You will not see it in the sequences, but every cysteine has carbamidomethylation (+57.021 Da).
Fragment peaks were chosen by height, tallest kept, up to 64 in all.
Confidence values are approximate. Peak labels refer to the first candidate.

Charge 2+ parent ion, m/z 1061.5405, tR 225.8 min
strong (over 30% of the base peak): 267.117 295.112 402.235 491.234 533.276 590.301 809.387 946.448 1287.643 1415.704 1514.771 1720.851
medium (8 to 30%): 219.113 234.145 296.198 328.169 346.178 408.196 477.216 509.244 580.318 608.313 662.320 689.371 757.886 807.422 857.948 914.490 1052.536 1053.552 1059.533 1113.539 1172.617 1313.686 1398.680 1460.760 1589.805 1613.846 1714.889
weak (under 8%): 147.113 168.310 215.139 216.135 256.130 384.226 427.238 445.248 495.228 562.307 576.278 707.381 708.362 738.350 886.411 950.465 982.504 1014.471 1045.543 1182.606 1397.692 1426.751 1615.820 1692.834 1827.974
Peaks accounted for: y1 +K at 147.113 | y2 +S at 234.145 | y4 +PA at 402.235 | y5 +M at 533.276 | y6 +E at 662.320 | y7 +F at 809.387 | y8 +H at 946.448 | y9 +L at 1059.533 | y10 +I at 1172.617 | y11 +D at 1287.643 | y12 +Q at 1415.704 | y13 +V at 1514.771 | y13++ at 757.886 | y14 +V at 1613.846 | y14++ at 807.422 | y15 +T at 1714.889 | y15++ at 857.948 | y16 +L at 1827.974 | y16++ at 914.490 | b2 +YM at 295.112 | b3 +L at 408.196 | b4 +T at 509.244 | b5 +V at 608.313 | b6 +V at 707.381 | b8 +QD at 950.465 | b11 +ILH at 1313.686 | b12 +F at 1460.760 | b13 +E at 1589.805 | b14 +M at 1720.851 | y2-H2O at 216.135 | y4-H2O at 384.226 | y12-H2O at 1397.692 | y12-NH3 at 1398.680 | b4-H2O at 491.234 | b5-H2O at 590.301 | b6-H2O at 689.371 | b9-H2O at 1045.543 | a2 at 267.117 | a5 at 580.318 | p-H2O++ at 1052.536 | int. LT at 215.139 | int. PAS at 256.130 | int. MLT-H2O at 328.169 | int. MLT at 346.178 | int. MLTV at 445.248
Peptide: YMLTVVQDILHFEMPASK, near certain
Modifications: none
Molecular formula: C97H152N22O27S2
Backbone bonds with an ion: 15 of 17
Source protein: Microsomal triglyceride transfer protein large subunit (Mttp, O08601)
Residues: 573-590
Species: Mus musculus
Residues the ladder does not order: Y1-M2, P15-A16

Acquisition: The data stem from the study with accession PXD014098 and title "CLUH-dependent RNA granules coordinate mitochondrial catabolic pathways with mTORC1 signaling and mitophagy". Taxonomy: Mus musculus. Enzyme used for proteolysis: trypsin. Data were collected with HCD fragmentation on Q Exactive.